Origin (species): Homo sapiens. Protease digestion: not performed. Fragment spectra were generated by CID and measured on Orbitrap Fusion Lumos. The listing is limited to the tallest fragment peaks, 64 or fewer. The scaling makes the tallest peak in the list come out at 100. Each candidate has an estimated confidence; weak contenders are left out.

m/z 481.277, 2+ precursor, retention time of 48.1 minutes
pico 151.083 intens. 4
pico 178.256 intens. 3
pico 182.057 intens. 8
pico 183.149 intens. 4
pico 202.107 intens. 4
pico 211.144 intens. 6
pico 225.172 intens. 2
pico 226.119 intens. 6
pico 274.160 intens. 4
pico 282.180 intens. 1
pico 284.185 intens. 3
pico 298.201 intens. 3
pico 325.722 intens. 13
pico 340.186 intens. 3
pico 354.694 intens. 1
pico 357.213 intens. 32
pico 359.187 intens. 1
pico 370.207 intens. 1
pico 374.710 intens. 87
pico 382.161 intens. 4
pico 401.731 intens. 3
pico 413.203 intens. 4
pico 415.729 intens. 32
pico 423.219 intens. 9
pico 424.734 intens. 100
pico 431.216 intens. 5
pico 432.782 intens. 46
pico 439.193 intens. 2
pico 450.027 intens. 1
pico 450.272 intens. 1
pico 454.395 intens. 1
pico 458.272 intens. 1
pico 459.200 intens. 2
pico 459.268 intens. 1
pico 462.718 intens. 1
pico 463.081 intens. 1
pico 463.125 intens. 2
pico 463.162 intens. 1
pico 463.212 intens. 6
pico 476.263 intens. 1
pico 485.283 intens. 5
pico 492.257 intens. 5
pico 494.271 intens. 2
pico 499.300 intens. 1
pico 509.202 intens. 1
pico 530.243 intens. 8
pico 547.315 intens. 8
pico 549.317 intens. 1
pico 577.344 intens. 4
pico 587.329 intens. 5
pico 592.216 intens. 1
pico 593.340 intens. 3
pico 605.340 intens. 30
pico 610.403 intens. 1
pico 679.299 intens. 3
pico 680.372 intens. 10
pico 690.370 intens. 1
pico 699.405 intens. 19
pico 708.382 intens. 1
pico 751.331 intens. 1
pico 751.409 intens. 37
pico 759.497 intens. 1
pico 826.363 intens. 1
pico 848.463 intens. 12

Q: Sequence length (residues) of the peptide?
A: Residues: 9.

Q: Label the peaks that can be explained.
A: 357.21: y3, 494.27: y4, 593.34: y5, 680.37: y6, 751.41: y7, 848.46: y8, 424.73: y8++, 211.14: b2, 282.18: b3, 605.34: b6, 415.73: b8++, 340.19: y3-NH3, 476.26: y4-H2O, 450.27: b5-H2O, 587.33: b6-H2O, 183.15: a2, 577.34: a6, 226.12: internal-PQ, 492.26: internal-PASVH

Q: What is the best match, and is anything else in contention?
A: LPASVHPQL [confident]

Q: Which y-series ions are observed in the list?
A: y3, y4, y5, y6, y7 and y8.

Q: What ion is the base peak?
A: The peak at m/z 424.734 comes from y8++, that is, the last 8 residues (PASVHPQL), charge 2+.

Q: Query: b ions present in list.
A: b2, b3, b6 and b8.